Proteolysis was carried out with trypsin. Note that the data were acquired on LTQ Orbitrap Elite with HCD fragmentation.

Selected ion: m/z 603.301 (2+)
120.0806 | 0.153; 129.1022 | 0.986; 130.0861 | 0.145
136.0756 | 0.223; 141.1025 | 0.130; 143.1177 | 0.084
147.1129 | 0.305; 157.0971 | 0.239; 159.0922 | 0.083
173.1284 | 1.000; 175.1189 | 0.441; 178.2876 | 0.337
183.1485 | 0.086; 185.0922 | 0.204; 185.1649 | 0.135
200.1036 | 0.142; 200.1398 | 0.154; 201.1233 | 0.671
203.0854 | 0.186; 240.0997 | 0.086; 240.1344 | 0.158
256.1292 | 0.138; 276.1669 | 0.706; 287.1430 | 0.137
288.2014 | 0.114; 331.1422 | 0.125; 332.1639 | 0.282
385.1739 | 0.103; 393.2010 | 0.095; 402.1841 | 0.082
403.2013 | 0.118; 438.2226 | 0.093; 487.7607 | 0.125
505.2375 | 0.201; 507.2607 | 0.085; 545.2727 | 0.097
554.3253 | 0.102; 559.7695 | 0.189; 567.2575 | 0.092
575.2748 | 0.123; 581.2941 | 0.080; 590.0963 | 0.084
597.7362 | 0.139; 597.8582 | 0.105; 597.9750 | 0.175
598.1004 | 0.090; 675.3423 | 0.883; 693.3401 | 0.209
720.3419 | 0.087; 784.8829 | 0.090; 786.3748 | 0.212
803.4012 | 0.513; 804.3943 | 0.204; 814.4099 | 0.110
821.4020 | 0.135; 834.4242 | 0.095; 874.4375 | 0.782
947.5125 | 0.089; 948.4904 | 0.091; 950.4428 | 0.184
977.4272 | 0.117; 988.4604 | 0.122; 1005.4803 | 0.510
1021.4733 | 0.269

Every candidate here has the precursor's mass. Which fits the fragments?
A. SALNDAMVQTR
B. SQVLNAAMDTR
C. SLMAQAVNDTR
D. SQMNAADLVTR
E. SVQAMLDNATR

Pick C, SLMAQAVNDTR. The b and y ion matches total 2 for A, 2 for B, 10 for C, 2 for D and 2 for E.

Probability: 99%
Fragment assignments: 175.1189 y1; 276.1669 y2; 505.2375 y4; 675.3423 y6; 803.4012 y7; 874.4375 y8; 1005.4803 y9; 201.1233 b2; 332.1639 b3; 403.2013 b4; 786.3748 y7-NH3; 393.2010 y7-H2O^2; 988.4604 y9-NH3; 173.1284 a2; 200.1036 internal AQ; 203.0854 internal MA; 331.1422 internal MAQ; 402.1841 internal MAQA